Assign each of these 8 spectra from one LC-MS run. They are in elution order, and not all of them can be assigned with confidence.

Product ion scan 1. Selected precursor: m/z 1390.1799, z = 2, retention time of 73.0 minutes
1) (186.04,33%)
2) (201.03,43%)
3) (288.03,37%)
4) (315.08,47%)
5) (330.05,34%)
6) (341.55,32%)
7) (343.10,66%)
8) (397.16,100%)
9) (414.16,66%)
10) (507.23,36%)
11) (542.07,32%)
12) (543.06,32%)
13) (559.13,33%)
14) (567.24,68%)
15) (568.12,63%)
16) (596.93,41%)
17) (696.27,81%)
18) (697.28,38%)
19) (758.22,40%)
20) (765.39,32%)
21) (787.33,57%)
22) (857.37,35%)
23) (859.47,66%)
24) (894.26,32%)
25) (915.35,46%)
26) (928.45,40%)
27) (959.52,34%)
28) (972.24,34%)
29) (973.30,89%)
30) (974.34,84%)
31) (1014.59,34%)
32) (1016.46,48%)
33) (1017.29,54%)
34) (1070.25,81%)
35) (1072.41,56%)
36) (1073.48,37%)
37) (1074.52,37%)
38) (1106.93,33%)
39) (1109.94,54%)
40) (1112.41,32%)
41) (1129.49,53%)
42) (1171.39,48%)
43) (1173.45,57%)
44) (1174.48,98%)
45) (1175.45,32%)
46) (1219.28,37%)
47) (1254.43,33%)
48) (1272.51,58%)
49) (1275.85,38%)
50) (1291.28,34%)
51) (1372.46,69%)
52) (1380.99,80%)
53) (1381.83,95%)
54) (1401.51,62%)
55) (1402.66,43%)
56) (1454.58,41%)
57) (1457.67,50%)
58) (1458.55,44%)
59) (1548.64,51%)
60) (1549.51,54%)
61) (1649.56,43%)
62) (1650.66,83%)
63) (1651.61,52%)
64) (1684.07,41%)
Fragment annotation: 397.16 = y3; 567.24 = y5; 696.27 = y6; 859.47 = y7; 973.30 = y8; 1072.41 = y9; 1173.45 = y10; 1272.51 = y11; 1401.51 = y12; 1548.64 = y13; 343.10 = b3; 414.16 = b4; 915.35 = b8; 1016.46 = b9; 1129.49 = b10; 1112.41 = b10-NH3; 201.03 = a2; 315.08 = a3; 697.28 = y6 13C; 1073.48 = y9 13C; 1402.66 = y12 13C; 1549.51 = y13 13C
Best candidate: DINAEEKDTITFEVTVNYEGISYK at M+1
Probability correct: 95%
Modifications: none; Intensity explained: 39%; Bonds covered: 15 of 23; Protein match: Titin (TTN, Q8WZ42); Order taken from the database: D1-N3, E5-D8, G20-I21, S22-K24

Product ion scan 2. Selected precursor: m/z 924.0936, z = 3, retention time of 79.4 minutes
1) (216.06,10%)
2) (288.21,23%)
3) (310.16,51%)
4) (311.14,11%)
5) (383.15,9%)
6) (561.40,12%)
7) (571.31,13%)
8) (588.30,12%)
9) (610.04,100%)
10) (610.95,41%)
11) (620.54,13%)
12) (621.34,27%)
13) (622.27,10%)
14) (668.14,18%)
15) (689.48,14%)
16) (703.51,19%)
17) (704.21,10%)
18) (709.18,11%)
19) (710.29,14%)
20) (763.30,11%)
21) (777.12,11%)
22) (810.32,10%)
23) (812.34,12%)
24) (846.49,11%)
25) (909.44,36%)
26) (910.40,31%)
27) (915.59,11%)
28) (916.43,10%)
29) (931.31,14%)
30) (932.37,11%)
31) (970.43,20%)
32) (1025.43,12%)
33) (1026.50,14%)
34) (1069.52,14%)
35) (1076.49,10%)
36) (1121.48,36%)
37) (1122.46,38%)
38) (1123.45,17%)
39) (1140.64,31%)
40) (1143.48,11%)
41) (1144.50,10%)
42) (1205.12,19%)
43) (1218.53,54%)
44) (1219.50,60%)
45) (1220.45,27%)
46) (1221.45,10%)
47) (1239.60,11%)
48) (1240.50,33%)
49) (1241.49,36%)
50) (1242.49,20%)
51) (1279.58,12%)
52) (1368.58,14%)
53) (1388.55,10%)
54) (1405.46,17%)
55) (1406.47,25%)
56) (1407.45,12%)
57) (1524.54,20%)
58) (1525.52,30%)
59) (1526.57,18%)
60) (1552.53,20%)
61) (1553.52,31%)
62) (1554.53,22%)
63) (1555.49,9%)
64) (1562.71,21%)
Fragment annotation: 310.16 = y2; 709.18 = y6; 810.32 = y7; 909.44 = y8; 1121.48 = y10; 561.40 = y10^2; 1218.53 = y11; 610.04 = y11^2; 621.34 = b5; 1405.46 = b12; 703.51 = b12^2; 1552.53 = b13; 777.12 = b13^2; 931.31 = b16^2; 1388.55 = b12-NH3; 622.27 = b5 13C
Best candidate: FSKEEVDQMFAAFPPDVTGNLDYK and a sodium ion in place of a proton (+21.982 Da), position not fixed by the fragments
Probability correct: 40%
Next best: anything else - 60%

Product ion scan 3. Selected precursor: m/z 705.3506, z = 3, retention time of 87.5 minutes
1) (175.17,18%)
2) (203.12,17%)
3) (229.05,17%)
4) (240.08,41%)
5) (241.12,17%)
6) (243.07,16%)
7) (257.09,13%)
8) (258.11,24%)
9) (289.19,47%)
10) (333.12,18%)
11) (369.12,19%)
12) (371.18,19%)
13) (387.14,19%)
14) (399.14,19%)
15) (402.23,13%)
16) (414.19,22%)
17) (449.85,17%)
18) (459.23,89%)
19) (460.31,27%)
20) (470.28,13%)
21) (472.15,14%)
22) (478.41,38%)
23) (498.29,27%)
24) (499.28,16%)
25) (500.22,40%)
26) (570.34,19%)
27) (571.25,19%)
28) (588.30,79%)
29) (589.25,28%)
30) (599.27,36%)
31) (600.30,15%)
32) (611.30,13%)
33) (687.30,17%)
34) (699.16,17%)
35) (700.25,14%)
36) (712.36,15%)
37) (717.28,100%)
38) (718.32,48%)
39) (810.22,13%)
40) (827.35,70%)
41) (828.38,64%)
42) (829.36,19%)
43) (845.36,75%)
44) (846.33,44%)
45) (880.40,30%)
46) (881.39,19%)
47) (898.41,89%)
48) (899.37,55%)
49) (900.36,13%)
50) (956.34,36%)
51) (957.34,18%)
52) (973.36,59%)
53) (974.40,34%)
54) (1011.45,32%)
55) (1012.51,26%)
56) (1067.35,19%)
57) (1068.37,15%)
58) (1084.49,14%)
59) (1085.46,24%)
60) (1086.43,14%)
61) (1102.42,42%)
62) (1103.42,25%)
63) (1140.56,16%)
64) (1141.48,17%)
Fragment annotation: 175.17 = y1; 289.19 = y2; 402.23 = y3; 459.23 = y4; 588.30 = y5; 717.28 = y6; 846.33 = y7; 974.40 = y8; 387.14 = b4; 500.22 = b5; 599.27 = b6; 712.36 = b7; 827.35 = b8; 898.41 = b9; 449.85 = b9^2; 1011.45 = b10; 1140.56 = b11; 1085.46 = y9-H2O; 369.12 = b4-H2O; 880.40 = b9-H2O; 460.31 = y4 13C; 589.25 = y5 13C; 600.30 = b6 13C; 718.32 = y6 13C; 881.39 = b9-H2O 13C; 899.37 = b9 13C; 1086.43 = y9-H2O 13C
Best candidate: TPMGIVLDALEQQ(+0.98)EEGINR
Probability correct: 70%
Next best: TPMGIVLDALEQ(+0.98)QEEGINR - 15%
The fragments leave the site open.
Protein match: PRA1 family protein 3 (ARL6IP5, O75915)

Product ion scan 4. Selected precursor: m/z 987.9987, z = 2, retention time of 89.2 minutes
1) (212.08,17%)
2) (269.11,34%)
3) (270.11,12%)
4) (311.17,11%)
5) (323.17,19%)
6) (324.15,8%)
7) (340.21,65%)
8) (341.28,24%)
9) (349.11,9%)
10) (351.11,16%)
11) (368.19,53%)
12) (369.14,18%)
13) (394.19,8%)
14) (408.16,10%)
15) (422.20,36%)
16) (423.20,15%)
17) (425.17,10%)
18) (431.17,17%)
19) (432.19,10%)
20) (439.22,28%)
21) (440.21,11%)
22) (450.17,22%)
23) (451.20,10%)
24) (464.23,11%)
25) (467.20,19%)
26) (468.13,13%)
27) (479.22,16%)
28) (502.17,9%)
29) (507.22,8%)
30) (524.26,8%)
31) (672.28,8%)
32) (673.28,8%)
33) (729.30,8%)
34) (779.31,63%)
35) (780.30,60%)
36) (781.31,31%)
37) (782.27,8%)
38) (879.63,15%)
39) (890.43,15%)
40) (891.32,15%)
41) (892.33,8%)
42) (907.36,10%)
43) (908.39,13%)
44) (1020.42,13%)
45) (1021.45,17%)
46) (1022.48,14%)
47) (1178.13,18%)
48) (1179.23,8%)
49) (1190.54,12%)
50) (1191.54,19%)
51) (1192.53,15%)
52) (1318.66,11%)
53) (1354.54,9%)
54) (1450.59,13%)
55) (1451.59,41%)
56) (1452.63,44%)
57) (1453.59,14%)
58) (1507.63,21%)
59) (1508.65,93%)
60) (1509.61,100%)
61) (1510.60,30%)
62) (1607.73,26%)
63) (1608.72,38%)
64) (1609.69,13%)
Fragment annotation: 349.11 = y3; 464.23 = y4; 779.31 = y7; 908.39 = y8; 1021.45 = y9; 1191.54 = y11; 1354.54 = y12; 1451.59 = y13; 1508.65 = y14; 1607.73 = y15; 269.11 = b3; 368.19 = b4; 467.20 = b5; 524.26 = b6; 890.43 = y8-H2O; 502.17 = y9-H2O^2; 351.11 = b4-NH3; 450.17 = b5-NH3; 507.22 = b6-NH3; 1608.72 = b16-H2O; 340.21 = a4; 439.22 = a5; 369.14 = b4 13C; 1022.48 = y9 13C; 1192.53 = y11 13C; 1452.63 = y13 13C; 1509.61 = y14 13C
Best candidate: GPNVVGPYGLLQ(+0.98)PFADAMK
Probability correct: 90%
Modifications: deamidation on Q12; Intensity explained: 59%; Bonds covered: 11 of 18; Protein match: NADH-ubiquinone oxidoreductase chain 1 (MT-ND1, P03886); Order taken from the database: G1-N3, G9-L10, P13-A15, A17-K19

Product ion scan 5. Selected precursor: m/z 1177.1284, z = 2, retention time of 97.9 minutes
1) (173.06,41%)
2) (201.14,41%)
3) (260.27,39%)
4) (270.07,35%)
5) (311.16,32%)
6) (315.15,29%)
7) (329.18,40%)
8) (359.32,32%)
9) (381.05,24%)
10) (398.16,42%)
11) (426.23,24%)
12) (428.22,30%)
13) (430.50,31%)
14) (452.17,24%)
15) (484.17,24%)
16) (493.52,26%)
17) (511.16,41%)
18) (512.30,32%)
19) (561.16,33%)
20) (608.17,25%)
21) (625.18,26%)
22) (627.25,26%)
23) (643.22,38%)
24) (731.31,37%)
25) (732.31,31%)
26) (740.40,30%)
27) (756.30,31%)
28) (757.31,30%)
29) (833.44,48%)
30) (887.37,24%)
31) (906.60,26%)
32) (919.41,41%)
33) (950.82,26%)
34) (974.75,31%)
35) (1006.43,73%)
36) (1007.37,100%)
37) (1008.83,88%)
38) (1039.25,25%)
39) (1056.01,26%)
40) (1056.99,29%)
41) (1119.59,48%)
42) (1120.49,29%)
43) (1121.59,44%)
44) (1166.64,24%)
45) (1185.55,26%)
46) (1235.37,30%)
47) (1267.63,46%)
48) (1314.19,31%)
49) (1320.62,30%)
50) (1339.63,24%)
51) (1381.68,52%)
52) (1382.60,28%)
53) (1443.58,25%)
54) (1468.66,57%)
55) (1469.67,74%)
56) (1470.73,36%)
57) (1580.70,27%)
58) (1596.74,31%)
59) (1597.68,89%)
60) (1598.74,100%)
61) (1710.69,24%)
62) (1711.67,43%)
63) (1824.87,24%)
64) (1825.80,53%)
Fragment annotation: 260.27 = y2; 359.32 = y3; 561.16 = y5; 731.31 = y7; 919.41 = y9; 1006.43 = y10; 1119.59 = y11; 1381.68 = y13; 1468.66 = y14; 1597.68 = y15; 1710.69 = y16; 1824.87 = y17; 201.14 = b2; 329.18 = b3; 643.22 = b6; 756.30 = b7; 1580.70 = y15-NH3; 311.16 = b3-H2O; 398.16 = b4-H2O; 511.16 = b5-H2O; 625.18 = b6-H2O; 173.06 = a2; 1120.49 = y11 13C; 1382.60 = y13 13C; 1598.74 = y15 13C
Best candidate: SLQSLNIESN(+0.98)FISSTGLMAVLK
Probability correct: 60%
Next best: anything else - 40%

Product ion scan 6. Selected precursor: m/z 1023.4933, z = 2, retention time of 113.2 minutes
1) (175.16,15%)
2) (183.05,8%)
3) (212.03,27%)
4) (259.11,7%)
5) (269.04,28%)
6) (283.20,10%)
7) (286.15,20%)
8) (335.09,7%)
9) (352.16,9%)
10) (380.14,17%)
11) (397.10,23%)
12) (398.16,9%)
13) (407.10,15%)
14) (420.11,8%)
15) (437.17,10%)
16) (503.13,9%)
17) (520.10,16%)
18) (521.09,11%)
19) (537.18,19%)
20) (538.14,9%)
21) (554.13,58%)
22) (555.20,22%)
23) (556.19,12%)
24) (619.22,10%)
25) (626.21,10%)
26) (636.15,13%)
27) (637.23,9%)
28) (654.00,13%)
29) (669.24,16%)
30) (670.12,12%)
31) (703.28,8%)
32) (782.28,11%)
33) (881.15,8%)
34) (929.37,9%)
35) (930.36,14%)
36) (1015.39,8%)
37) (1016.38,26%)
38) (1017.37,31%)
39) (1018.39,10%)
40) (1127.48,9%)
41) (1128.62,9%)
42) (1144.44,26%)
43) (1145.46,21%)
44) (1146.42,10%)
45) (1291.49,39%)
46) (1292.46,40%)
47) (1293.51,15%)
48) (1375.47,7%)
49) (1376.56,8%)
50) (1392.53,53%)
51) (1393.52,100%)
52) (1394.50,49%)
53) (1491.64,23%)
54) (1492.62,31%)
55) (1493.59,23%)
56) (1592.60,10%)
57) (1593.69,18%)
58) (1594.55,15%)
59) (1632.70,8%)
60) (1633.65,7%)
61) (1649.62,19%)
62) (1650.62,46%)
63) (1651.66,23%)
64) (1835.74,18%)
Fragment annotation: 175.16 = y1; 407.10 = y3; 554.13 = y4; 669.24 = y5; 782.28 = y6; 929.37 = y7; 1016.38 = y8; 1144.44 = y9; 1291.49 = y10; 1392.53 = y11; 1491.64 = y12; 1592.60 = y13; 1649.62 = y14; 212.03 = b2; 269.04 = b3; 397.10 = b4; 555.20 = b6; 1492.62 = b14; 259.11 = y2-NH3; 1127.48 = y9-NH3; 1375.47 = y11-NH3; 1632.70 = y14-NH3; 380.14 = b4-NH3; 437.17 = b5-NH3; 636.15 = b7-H2O; 626.21 = a7; 537.18 = b6-H2O or y4-NH3; 1015.39 = p-NH3^2; 1145.46 = y9 13C; 1292.46 = y10 13C; 1376.56 = y11-NH3 13C; 1493.59 = b14 13C; 1633.65 = y14-NH3 13C
Best candidate: PNGQGTVTFQSFIDFMTR
Probability correct: 99%
Modifications: none; Intensity explained: 55%; Bonds covered: 15 of 17; Protein match: Alpha-actinin-2 (ACTN2, P35609); Termini: one end was not made by the enzyme; Order taken from the database: P1-N2, M16-T17

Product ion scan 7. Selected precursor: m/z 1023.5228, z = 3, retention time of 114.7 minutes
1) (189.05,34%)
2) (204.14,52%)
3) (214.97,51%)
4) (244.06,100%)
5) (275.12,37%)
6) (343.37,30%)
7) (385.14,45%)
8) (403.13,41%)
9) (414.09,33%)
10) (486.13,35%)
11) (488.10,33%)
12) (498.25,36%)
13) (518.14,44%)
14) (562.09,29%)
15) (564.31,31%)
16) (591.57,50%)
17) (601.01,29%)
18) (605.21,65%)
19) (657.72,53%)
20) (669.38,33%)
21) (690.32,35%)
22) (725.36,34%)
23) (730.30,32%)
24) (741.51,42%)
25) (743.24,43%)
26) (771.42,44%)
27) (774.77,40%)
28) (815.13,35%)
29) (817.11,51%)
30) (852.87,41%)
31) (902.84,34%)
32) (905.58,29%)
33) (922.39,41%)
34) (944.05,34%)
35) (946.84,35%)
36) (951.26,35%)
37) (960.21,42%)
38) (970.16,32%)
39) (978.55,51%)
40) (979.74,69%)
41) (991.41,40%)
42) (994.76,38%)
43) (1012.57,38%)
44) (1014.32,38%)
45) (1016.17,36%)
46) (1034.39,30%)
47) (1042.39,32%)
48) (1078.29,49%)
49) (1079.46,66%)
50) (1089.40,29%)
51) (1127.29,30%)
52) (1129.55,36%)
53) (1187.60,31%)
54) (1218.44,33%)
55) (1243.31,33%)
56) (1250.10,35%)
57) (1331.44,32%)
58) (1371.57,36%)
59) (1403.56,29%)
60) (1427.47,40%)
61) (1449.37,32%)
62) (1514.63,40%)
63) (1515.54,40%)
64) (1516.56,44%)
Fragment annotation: 244.06 = y2; 343.37 = y3; 741.51 = y7; 1187.60 = y11; 601.01 = b6; 817.11 = b8; 1218.44 = b13; 1331.44 = b14; 1089.40 = a12; 730.30 = b7 or b16^2; 1403.56 = b28-H2O^2 or b28-NH3^2
Best candidate: AMFHGGESAATGTIAGC(+57.02)LFGLLYGLDLVPK at M+2
Probability correct: 90%
Modifications: carbamidomethylation on C17; Intensity explained: 17%; Bonds covered: 8 of 29; Protein match: Inactive ADP-ribosyltransferase ARH2 (ADPRHL1, Q8NDY3); Order taken from the database: A1-G6, E7-S8, A9-T13, A15-F19, G20-Y23, G24-L27, P29-K30

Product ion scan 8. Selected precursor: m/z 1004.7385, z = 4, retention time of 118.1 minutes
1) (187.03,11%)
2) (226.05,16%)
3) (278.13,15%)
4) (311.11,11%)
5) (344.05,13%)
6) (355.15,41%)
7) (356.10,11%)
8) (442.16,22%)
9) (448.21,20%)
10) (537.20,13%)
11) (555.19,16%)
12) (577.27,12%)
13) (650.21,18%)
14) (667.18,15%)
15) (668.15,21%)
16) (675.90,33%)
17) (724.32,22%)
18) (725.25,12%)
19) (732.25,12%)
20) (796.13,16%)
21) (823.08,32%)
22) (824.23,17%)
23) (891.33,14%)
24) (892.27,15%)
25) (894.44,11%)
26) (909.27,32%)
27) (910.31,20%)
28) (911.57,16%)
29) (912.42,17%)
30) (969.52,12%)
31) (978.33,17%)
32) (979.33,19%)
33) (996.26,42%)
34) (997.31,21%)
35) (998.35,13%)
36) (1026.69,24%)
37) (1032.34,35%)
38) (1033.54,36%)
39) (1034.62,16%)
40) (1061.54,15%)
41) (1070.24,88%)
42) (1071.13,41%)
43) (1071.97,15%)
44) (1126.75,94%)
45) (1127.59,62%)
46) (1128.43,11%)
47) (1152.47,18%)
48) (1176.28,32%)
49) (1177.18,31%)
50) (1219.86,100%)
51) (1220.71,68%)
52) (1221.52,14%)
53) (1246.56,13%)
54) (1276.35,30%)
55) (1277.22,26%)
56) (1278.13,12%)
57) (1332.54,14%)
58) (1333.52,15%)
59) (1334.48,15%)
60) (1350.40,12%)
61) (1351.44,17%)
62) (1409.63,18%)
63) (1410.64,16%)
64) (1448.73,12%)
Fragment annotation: 278.13 = y2; 448.21 = y4; 577.27 = y5; 724.32 = y6; 894.44 = y8; 1152.47 = y10; 1409.63 = y12; 969.52 = y17^2; 1026.69 = y18^2; 1070.24 = y19^2; 1126.75 = y20^2; 1176.28 = y21^2; 1219.86 = y22^2; 1276.35 = y23^2; 668.15 = b5; 796.13 = b6; 909.27 = b7; 996.26 = b8; 1350.40 = b11; 675.90 = b11^2; 650.21 = b5-H2O; 891.33 = b7-H2O; 892.27 = b7-NH3; 978.33 = b8-H2O; 979.33 = b8-NH3; 1333.52 = b11-NH3; 1332.54 = y24^2 or b11-H2O; 725.25 = y6 13C; 910.31 = b7 13C; 997.31 = b8 13C; 1334.48 = b11-NH3 13C; 1410.64 = y12 13C
Best candidate: EEDFM(+15.99)QLSPQELISVISNDSLNVEKEEAVFEAVMK at M+2
Probability correct: 95%
Modifications: oxidation on M5; Intensity explained: 55%; Bonds covered: 19 of 34; Protein match: Kelch-like protein 41 (KLHL41, O60662); Order taken from the database: E1-M5, P9-E11, D19-V23, E24-K25, A28-V29, A32-V33, M34-K35

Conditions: The sample material stems from Homo sapiens. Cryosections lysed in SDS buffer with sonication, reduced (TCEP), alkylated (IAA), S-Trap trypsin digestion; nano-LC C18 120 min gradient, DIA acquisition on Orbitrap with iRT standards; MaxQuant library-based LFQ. The sample: material: skeletal muscle biopsy; clinical group: healthy (no neuromuscular disorder); extract: whole tissue protein lysate, tryptic digest. The digestion used trypsin. Precursors were fragmented using HCD; instrument: Orbitrap Fusion Lumos. Fragment tolerance: 0.5 m/z.